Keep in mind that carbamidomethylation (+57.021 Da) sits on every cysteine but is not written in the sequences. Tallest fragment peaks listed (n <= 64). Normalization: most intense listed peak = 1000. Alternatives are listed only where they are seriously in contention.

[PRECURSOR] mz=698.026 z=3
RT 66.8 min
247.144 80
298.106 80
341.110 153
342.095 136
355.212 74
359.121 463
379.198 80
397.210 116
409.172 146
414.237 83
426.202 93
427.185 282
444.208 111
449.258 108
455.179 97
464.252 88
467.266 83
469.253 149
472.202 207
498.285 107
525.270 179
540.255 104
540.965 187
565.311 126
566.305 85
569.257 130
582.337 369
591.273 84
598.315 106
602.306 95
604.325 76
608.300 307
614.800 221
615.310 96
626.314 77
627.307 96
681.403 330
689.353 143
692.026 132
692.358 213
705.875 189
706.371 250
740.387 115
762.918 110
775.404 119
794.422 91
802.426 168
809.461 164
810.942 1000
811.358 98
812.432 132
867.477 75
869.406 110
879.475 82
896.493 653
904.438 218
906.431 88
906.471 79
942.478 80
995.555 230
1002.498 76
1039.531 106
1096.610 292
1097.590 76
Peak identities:
- 355.212: y3 +HAK
- 469.253: y4 +N
- 582.337: y5 +L
- 681.403: y6 +V
- 809.461: y7 +Q
- 896.493: y8 +S
- 995.555: y9 +V
- 498.285: y9^2
- 1096.610: y10 +T
- 705.875: y13^2 +GEQ
- 810.942: y15^2 +PL
- 867.477: y16^2 +I
- 359.121: b3 +QDD
- 472.202: b4 +I
- 569.257: b5 +P
- 565.311: y5-NH3
- 879.475: y8-NH3
- 604.325: y11-NH3^2
- 802.426: y15-NH3^2
- 341.110: b3-H2O
- 342.095: b3-NH3
- 455.179: b4-NH3
- 444.208: a4
- 692.026: p-H2O^3
- 692.358: p-NH3^3
- 397.210: PLGE internal
- 414.237: VSQV internal
- 525.270: PLGEQ internal
- 626.314: PLGEQT internal
- 706.371: y13^2 M+1
Assignment: QDDIPLGEQTVSQVLNHAK (confidence 0.99)
Modified residues: none
Formula: C89H146N26O32
Monoisotopic mass: 2091.0596 Da
Intensity explained: 61%
Backbone bonds with an ion: 12 of 18
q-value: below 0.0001
Observed mass: 2091.056 Da

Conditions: The sample derives from Adineta vaga. Recorded for this sample: material: whole animal soluble protein extract. The proteins underwent trypsin digestion. What were the spectra measured on? timsTOF Pro.